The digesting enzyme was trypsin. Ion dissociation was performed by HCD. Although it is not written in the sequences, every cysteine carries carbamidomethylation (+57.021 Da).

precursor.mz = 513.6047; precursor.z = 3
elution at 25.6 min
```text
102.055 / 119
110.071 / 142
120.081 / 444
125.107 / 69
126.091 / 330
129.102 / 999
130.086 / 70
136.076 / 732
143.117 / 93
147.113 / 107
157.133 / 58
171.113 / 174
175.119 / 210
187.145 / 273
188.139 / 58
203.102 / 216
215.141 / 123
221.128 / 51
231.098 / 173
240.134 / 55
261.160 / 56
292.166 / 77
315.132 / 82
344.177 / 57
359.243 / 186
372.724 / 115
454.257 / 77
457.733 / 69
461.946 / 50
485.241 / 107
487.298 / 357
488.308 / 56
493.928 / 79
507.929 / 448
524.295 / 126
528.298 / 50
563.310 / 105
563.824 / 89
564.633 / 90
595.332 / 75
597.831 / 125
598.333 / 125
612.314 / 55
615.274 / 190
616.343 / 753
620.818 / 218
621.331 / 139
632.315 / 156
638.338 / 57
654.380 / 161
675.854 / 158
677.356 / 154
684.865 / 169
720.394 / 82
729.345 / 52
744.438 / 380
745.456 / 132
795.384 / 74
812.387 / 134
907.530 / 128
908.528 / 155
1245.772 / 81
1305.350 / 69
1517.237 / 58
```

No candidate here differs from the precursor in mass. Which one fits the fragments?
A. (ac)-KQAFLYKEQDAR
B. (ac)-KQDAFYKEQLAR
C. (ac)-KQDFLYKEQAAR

Option B.

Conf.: 0.99
Ions assigned:
| m/z | ion |
|---|---|
| 175.119 | y1 |
| 359.243 | y3 |
| 487.298 | y4 |
| 616.343 | y5 |
| 744.438 | y6 |
| 372.724 | y6^2 |
| 454.257 | y7^2 |
| 563.310 | y9^2 |
| 620.818 | y10^2 |
| 171.113 | b1 |
| 485.241 | b4 |
| 632.315 | b5 |
| 598.333 | y5-H2O |
| 612.314 | y10-NH3^2 |
| 675.854 | y11-H2O^2 |
| 615.274 | b5-NH3 |
| 143.117 | a1 |
| 507.929 | precursor-NH3^3 |
| 292.166 | int YK |
| 315.132 | int QDA |
| 102.055 | immonium E |
| 120.081 | immonium F |
| 136.076 | immonium Y |